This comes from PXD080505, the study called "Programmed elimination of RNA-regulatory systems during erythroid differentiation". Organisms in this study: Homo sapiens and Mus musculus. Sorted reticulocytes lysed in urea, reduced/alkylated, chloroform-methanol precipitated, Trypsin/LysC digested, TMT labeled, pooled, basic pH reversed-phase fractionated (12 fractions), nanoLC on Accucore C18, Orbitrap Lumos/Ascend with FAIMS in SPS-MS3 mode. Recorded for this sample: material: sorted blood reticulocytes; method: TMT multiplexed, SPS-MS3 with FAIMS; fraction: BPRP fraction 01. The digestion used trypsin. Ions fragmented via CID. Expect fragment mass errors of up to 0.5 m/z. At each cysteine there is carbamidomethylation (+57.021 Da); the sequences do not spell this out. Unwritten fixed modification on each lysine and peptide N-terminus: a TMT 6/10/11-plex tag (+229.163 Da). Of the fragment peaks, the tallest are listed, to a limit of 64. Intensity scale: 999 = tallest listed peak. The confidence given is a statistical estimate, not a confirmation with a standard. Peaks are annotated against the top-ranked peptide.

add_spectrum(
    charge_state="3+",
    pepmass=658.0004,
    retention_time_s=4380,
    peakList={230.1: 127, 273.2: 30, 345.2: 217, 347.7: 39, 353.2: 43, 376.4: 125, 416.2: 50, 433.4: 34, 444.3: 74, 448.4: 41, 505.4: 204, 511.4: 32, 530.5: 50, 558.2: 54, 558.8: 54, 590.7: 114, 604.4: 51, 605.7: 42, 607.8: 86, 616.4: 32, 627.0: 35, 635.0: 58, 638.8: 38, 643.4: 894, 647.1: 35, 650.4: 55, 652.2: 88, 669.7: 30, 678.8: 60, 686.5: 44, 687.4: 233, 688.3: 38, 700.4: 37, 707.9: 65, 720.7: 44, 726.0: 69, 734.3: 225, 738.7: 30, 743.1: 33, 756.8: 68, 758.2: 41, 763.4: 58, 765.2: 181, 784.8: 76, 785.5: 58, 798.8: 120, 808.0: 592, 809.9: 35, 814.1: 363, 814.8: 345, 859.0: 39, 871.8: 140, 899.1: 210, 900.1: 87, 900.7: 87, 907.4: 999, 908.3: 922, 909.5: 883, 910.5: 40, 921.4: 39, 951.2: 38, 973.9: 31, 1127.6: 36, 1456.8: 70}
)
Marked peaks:
345.2: b1
376.4: y1
444.3: b2
505.4: y2
558.2: b3
607.8: y7^2+
643.4: y8^2+
652.2: precursor-H2O^3+
687.4: b4
688.3: b4 isotope
707.9: y9^2+
734.3: b10^2+
765.2: y10^2+
798.8: b11^2+
814.1: y11^2+
Match: DVNEAIQWMEEK with a sodium ion in place of a proton (+21.982 Da) (unlocalised)
Confidence in the match: highly likely, 90%
Source protein: Spectrin alpha chain, erythrocytic 1 (Spta1, P08032)
Neutral mass: 1970.979 Da